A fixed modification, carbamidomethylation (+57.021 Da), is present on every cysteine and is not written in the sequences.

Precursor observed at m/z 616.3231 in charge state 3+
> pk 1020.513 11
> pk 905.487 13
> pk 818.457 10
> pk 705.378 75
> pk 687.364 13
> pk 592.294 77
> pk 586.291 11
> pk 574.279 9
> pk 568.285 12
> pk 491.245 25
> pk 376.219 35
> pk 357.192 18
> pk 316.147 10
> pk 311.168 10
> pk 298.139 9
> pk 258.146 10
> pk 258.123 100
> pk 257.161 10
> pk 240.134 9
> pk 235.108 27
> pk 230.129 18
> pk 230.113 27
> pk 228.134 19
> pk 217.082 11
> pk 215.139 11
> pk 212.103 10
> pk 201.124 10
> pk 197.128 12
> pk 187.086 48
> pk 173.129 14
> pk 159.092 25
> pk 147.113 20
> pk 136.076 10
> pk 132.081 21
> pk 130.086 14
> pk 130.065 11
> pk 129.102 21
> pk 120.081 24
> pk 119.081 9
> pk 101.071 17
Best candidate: AWVQTQIDSLLTDTQK
Confidence: very high
Modified residues: none; Molecular formula: C81H131N21O28; Theoretical neutral mass: 1845.9472 Da; Precursor error: +0.1 ppm; Measured neutral mass: 1845.947 Da
Peak annotations: 101.071 [immonium Q], 129.102 [y1-H2O], 130.086 [y1-NH3], 147.113 [y1], 159.092 [immonium W], 173.129 [internal-SL-CO], 197.128 [internal-LT-H2O], 201.124 [internal-SL], 212.103 [internal-QT-H2O], 215.139 [internal-LT], 217.082 [internal-TD], 228.134 [internal-VQ], 230.113 [internal-QT], 230.129 [a2], 257.161 [y2-H2O], 258.123 [b2], 258.146 [y2-NH3], 298.139 [internal-IDS-H2O], 316.147 [internal-IDS], 357.192 [b3], 376.219 [y3], 491.245 [y4], 568.285 [b5-H2O], 574.279 [y5-H2O], 586.291 [b5], 592.294 [y5], 687.364 [y6-H2O], 705.378 [y6], 818.457 [y7], 905.487 [y8], 1020.513 [y9]

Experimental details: Proteolytic enzyme: trypsin. Run on Q Exactive. Fragments with a clear isotope pattern were recalculated as singly charged ions.